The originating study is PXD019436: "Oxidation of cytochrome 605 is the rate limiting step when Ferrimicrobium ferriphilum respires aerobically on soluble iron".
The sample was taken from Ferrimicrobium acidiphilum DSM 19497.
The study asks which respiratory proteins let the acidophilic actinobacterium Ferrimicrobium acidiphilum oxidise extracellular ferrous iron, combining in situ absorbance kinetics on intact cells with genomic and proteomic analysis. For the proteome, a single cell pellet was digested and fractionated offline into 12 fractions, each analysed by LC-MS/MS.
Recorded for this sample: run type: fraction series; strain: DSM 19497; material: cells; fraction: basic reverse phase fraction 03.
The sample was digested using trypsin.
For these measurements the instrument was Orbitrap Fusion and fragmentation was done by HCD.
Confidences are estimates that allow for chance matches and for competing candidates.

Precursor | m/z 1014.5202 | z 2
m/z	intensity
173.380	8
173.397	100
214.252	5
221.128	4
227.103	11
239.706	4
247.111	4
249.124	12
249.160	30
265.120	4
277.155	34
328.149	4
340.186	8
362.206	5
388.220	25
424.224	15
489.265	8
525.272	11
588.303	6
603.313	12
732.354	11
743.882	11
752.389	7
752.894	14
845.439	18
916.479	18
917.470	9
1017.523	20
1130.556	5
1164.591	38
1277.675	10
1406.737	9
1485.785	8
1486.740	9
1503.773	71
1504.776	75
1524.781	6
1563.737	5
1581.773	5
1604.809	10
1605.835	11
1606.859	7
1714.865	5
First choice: YLFTPEIFTAIENTPSGK, probability 99%
Theoretical neutral mass: 2027.0252 Da | Precursor error: +0.3 ppm | Backbone bonds with an ion: 12 of 17 | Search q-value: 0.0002 | Species: Ferrimicrobium acidiphilum
Fragment annotation: y14 isotope (1504.78), y14 (1503.77), y11 (1164.59), b2 (277.16), a2 (249.16), y4 (388.22), y10 (1017.52), y9 (916.48), y8 (845.44), b3 (424.22), y6 (603.31), int(FT) (249.12), y7 (732.35), b4 (525.27), int(PE) (227.10), y14-17^2 (743.88), y15 (1604.81), y12 (1277.68), y14-17 (1486.74), y5 (489.27), int(PEI) (340.19), y14^2 (752.39), int(PEIFT) (588.30), int(LFT) (362.21), int(TPE) (328.15), int(FT-28) (221.13)